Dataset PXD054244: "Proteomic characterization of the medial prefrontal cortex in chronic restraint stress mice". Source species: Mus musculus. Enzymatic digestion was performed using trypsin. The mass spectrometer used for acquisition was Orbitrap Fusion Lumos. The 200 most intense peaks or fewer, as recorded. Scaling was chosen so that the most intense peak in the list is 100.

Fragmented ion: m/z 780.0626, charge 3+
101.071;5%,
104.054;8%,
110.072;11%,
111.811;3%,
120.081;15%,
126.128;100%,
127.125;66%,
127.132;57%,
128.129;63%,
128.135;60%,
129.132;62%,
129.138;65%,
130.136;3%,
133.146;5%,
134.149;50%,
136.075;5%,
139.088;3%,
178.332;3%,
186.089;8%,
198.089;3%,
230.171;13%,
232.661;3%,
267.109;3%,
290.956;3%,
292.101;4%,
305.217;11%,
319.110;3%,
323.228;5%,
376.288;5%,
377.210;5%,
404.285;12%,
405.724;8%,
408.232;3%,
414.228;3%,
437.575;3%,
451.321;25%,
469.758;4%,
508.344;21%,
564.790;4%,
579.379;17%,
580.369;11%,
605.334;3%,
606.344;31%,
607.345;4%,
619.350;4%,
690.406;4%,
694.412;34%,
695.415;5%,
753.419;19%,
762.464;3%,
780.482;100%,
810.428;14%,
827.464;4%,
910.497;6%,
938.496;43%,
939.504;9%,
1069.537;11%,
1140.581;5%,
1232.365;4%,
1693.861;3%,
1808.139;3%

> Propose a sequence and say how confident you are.
(tmtpro)-VSDFGQMASGM(ox)NVDAGK(tmtpro) (99%)

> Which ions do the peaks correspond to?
[(101.071, "Imm-Q"), (104.054, "Imm-M"), (120.081, "Imm-F"), (126.128, "tag reporter"), (127.125, "tag reporter"), (127.132, "tag reporter"), (128.129, "tag reporter"), (128.135, "tag reporter"), (129.132, "tag reporter"), (129.138, "tag reporter"), (130.136, "tag reporter"), (133.146, "tag reporter"), (134.149, "tag reporter"), (186.089, "int(GQ)"), (305.217, "whole tag"), (319.110, "int(GM(ox)N)"), (376.288, "a1"), (404.285, "b1"), (451.321, "y1"), (508.344, "y2"), (579.379, "y3"), (606.344, "b3"), (607.345, "b3 isotope"), (694.412, "y4"), (695.415, "y4 isotope"), (753.419, "b4"), (810.428, "b5"), (910.497, "a6"), (938.496, "b6"), (939.504, "b6 isotope"), (1069.537, "b7"), (1140.581, "b8")]

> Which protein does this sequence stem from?
Microtubule-associated protein 2 (Map2, P20357), residues 1056 to 1072.